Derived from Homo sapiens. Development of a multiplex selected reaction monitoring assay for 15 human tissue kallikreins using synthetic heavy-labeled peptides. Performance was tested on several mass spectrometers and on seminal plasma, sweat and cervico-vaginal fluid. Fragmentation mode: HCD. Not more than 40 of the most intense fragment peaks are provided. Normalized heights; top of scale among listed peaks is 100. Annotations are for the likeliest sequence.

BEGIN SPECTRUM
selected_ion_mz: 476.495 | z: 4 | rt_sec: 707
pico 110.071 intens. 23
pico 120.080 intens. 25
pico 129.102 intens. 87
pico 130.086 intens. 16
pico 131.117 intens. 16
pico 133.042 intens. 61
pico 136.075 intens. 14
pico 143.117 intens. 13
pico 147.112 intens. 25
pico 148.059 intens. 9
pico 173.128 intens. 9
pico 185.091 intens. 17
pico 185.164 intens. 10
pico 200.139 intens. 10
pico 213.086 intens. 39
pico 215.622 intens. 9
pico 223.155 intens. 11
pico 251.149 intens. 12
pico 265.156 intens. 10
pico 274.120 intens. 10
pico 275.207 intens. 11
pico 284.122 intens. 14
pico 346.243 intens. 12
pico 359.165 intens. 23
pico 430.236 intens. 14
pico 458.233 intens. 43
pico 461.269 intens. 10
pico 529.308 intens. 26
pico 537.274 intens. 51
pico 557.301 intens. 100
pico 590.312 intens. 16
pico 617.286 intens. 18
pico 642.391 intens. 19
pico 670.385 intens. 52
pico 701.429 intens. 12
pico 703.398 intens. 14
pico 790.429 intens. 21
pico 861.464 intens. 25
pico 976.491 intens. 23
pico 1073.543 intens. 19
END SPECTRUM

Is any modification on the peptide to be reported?
Yes, this peptide has carbamidomethylation on C7.

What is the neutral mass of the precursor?
M = (m/z − 1.00728) × 4 = 1901.951 Da.

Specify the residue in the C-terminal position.
K, that is, lysine.

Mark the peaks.
* 129.10 = y1-H2O
* 130.09 = y1-NH3
* 133.04 = immonium C(cam)
* 147.11 = y1
* 185.09 = internal PD-CO
* 200.14 = internal AK
* 213.09 = internal PD
* 274.12 = internal IC(+57.02)
* 275.21 = y2
* 284.12 = internal PDA
* 346.24 = y3
* 359.17 = b3
* 430.24 = a4
* 458.23 = b4
* 461.27 = y4
* 529.31 = a5
* 537.27 = y10++
* 557.30 = b5
* 590.31 = y5
* 617.29 = y11++
* 642.39 = a6
* 670.39 = b6
* 703.40 = y6
* 790.43 = y7
* 861.46 = y8
* 976.49 = y9
* 1073.54 = y10

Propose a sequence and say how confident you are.
SRDVVIC(+57.02)PDASLEDAKK [0.99]

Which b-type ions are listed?
b3, b4, b5 and b6.

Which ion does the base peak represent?
That's b5 at m/z 557.301, in other words the first 5 residues (SRDVV), charge 1+.

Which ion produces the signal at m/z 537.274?
Ion: y10++. m/z: 537.274. Corresponds to the last 10 residues (PDASLEDAKK), charge 2+.